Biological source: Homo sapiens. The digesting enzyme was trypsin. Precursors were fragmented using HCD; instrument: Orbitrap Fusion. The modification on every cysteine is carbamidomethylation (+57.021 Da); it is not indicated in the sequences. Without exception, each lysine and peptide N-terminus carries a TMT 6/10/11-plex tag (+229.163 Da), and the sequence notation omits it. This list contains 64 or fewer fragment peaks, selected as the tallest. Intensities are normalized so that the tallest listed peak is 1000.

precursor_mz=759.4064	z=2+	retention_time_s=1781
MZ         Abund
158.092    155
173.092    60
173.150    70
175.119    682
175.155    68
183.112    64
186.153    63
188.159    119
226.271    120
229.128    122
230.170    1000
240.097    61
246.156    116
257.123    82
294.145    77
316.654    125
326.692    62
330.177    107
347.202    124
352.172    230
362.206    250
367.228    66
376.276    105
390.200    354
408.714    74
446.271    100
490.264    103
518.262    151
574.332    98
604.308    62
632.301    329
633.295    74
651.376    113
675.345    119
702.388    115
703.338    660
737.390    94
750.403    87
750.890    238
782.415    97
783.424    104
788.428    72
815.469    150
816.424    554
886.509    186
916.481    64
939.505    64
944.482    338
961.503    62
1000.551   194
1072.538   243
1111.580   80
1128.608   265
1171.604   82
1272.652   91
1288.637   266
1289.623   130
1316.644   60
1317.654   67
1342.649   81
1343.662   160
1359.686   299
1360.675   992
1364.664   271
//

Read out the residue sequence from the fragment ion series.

Neutral mass 1516.798 Da (precursor m/z 759.4064, 2+).

Beginning at water plus a proton (19.018), read the y ions from the C-terminus:
y1 175.119: +156.101 = R
y2 246.156: +71.037 = A
y3 347.202: +101.046 = T
y4 446.271: +99.069 = V
y5 574.332: +128.061 = Q
y6 702.388: +128.056 = Q
y7 815.469: +113.081 = L/I
y8 886.509: +71.040 = A
y9 1000.551: +114.042 = N
y10 1128.608: +128.057 = Q
MH+ exceeds the last y ion by 389.20, corresponding to C(+57.02) with the terminal +229.16

The b-ion series, read from the N-terminus, with a start of 1.007 (one proton):
b1 390.200: +389.193 = C(+57.02) with the terminal +229.16
b2 518.262: +128.062 = Q
b3 632.301: +114.039 = N
b4 703.338: +71.037 = A
b5 816.424: +113.086 = L/I
b6 944.482: +128.058 = Q
b7 1072.538: +128.056 = Q
b8 1171.604: +99.066 = V
b9 1272.652: +101.048 = T
From the final b ion to the whole peptide (MH+ minus water): 227.14 = a gap (could be A + R, or L/I + N, or Q + V, in either order)

The peptide that matches is CQNALQQVTAR, with a calculated mass of 1516.798 Da. The ladders do not distinguish L from I.

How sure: firm
Labelled peaks: 230.170 is whole tag, 175.119 is y1, 703.338 is b4, 816.424 is b5, 390.200 is b1, 944.482 is b6, 632.301 is b3, 1128.608 is y10, 362.206 is a1, 1072.538 is b7, 750.890 is precursor-NH3^2, 1000.551 is y9, 886.509 is y8, 158.092 is y1-NH3, 518.262 is b2, 815.469 is y7, 347.202 is y3, 229.128 is y2-NH3, 675.345 is a4, 246.156 is y2, 702.388 is y6, 330.177 is y3-NH3, 490.264 is a2, 446.271 is y4, 574.332 is y5, 1272.652 is b9, 750.403 is precursor-H2O^2, 1171.604 is b8, 257.123 is internal QQ, 1111.580 is y10-NH3, 788.428 is a5, 916.481 is a6, 604.308 is a3, 173.092 is internal TA